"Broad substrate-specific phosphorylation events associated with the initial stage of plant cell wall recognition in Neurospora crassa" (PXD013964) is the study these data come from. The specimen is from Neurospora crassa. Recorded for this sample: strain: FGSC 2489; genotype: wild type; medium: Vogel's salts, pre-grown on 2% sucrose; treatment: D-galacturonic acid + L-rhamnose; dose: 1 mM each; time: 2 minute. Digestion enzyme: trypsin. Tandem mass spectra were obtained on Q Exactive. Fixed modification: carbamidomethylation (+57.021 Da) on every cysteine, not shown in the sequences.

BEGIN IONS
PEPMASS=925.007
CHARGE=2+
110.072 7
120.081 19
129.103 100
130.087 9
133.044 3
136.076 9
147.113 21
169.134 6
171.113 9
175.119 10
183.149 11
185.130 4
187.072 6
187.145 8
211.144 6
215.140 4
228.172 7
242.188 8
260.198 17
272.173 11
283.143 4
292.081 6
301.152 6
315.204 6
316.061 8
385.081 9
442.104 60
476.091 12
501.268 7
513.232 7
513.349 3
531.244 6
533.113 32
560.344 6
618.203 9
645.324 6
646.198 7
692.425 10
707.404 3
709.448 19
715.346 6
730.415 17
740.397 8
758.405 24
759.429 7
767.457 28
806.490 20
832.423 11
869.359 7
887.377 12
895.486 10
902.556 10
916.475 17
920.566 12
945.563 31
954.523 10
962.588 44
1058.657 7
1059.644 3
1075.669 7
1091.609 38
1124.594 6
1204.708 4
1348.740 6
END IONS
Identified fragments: y1 147.113, y2 260.198, y5 560.344, y6 707.404, y8 895.486, y10 1091.609, y11 1204.708, y13 1348.740, b2 228.172, b3 315.204, b5 501.268, b7 645.324, b8 758.405, b10 954.523, y1-H2O 129.103, y1-NH3 130.087, y2-H2O 242.188, b2-NH3 211.144, b8-H2O 740.397, b12-H2O 1124.594, a8 730.415, internal SNV-H2O 283.143, internal SNV 301.152, imm. F 120.081
Match: KVSGEGSLPVSTFSNVLK, 99%
PTMs: none
Formula: C82H137N21O27
Explained intensity: 41%
Cleavages seen: 10 of 17
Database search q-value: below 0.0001
Protein match: Coatomer subunit gamma (NCU01992, Q7SFN9)
Taxon: Neurospora crassa
Precursor neutral mass: 1847.999 Da